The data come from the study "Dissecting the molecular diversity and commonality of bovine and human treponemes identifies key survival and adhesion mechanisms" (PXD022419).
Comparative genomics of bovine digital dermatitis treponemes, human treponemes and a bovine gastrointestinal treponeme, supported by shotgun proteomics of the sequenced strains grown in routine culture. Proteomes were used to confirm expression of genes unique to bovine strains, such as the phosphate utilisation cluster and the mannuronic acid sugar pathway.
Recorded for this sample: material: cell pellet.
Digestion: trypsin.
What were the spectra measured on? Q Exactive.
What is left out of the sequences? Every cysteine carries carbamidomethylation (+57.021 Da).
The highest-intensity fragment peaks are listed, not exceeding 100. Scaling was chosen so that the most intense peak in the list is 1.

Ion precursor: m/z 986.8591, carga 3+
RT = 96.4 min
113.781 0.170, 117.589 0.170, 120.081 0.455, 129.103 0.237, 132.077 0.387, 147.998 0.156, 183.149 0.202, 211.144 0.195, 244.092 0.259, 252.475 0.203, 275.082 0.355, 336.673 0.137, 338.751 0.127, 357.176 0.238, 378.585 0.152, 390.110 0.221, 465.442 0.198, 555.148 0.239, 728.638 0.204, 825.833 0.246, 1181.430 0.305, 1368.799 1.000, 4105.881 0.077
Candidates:
#1 NCDYGIIGDINEILPLLIQELGTEKK (prob. 0.60)
Neutral mass: 2957.555 Da
Peak identities:
* 129.10 = y1-H2O
* 275.08 = b2
* 357.18 = internal INE
* 390.11 = b3
* 1368.80 = y12